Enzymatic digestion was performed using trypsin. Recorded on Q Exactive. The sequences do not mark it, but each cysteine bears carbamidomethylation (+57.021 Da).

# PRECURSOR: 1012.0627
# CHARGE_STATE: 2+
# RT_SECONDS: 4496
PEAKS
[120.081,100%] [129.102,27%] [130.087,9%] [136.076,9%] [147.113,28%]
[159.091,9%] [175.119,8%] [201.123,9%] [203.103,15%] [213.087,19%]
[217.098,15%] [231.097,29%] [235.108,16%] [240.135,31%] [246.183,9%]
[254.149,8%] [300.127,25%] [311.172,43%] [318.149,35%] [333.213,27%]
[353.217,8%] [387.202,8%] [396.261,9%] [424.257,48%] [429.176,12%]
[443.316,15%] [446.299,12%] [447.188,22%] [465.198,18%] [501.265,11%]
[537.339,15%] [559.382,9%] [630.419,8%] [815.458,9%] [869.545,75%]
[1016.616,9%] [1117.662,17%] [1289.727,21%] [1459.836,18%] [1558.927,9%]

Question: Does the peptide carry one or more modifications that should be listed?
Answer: No modification to report.

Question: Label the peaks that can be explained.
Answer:
147.113 → y1
246.183 → y2
333.213 → y3
446.299 → y4
559.382 → y5
630.419 → y6
869.545 → y9
1016.616 → y10
1117.662 → y11
1558.927 → y16
235.108 → b2
465.198 → b4
129.102 → y1-H2O
130.087 → y1-NH3
217.098 → b2-H2O
318.149 → b3-H2O
447.188 → b4-H2O
201.123 → int IS
203.103 → int TE-CO
213.087 → int TE-H2O
231.097 → int TE
240.135 → int PAA
311.172 → int PAAA
387.202 → int FPAA
424.257 → int PAAAL
537.339 → int PAAALI
120.081 → immonium F

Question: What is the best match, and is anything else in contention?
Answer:
1. FSTEVGLTATFPAAALISVK: 0.99